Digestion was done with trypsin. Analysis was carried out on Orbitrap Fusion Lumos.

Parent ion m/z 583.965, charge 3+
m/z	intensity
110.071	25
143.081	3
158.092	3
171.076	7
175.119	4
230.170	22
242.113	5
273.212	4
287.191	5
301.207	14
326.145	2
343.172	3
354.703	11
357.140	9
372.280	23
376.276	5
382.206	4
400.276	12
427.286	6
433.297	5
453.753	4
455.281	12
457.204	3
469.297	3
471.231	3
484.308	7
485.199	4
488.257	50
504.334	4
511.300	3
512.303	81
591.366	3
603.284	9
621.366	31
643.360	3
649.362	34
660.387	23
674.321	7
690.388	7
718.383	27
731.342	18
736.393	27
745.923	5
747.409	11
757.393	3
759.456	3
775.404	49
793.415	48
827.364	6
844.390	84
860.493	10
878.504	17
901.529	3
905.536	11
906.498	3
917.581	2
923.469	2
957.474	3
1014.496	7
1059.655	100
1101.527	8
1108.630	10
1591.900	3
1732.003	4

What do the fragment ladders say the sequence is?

The precursor's neutral mass is 1748.873 Da, given m/z 583.965 and charge 3+.

y ladder as read from the C-terminus, with water plus a proton (19.018) as the base:
y1 175.119: +156.101 = R
y(n) 488.257: +313.138 = unidentified residues
y(n) 603.284: +115.027 = D
y(n) 674.321: +71.037 = A
y(n) 731.342: +57.021 = G
y(n) 844.390: +113.048 = P(+15.99)
y(n) 957.474: +113.084 = L/I
y(n) 1014.496: +57.022 = G
y(n) 1101.527: +87.031 = S
End of the y ladder to MH+: 648.35 = unidentified residues

b-ion series, N-terminus onward, starting at 1.007 (a proton):
b1 287.191: +286.184 = G with the terminal +229.16
b3 455.281: +168.090 = a gap that fits A + P (order open)
b4 512.303: +57.022 = G
b5 649.362: +137.059 = H
b6 736.393: +87.031 = S
b7 793.415: +57.022 = G
b8 906.498: +113.083 = L/I

The steps fix [TMT6plex]-G[168.090 Da]GHSGLP[Oxidation]GAD[313.138 Da]R, where a mass stands for residues that they leave open. Any L could be I.

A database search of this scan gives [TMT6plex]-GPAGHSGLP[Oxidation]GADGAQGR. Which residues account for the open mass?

PA weighs 168.090, for the gap of 168.090.
GAQG weighs 313.139, for the gap of 313.138.
Its calculated mass is 1748.876 Da, and the precursor gives 1748.873.

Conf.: 0.90
Fragment assignments: 110.071 -> H immonium, 143.081 -> int(P[Oxidation]G-CO), 158.092 -> y1-NH3, 171.076 -> int(P[Oxidation]G), 175.119 -> y1, 230.170 -> tag ion, 242.113 -> int(P[Oxidation]GA), 287.191 -> b1, 343.172 -> y3-NH3, 357.140 -> int(P[Oxidation]GAD), 427.286 -> a3, 453.753 -> b8^2+, 455.281 -> b3, 471.231 -> y5-NH3, 484.308 -> a4, 485.199 -> int(P[Oxidation]GADGA), 488.257 -> y5, 512.303 -> b4, 603.284 -> y6, 621.366 -> a5, 649.362 -> b5, 674.321 -> y7, 718.383 -> b6-H2O, 731.342 -> y8, 736.393 -> b6, 775.404 -> b7-H2O, 793.415 -> b7, 827.364 -> y9-NH3, 844.390 -> y9, 878.504 -> a8, 906.498 -> b8, 957.474 -> y10, 1014.496 -> y11, 1101.527 -> y12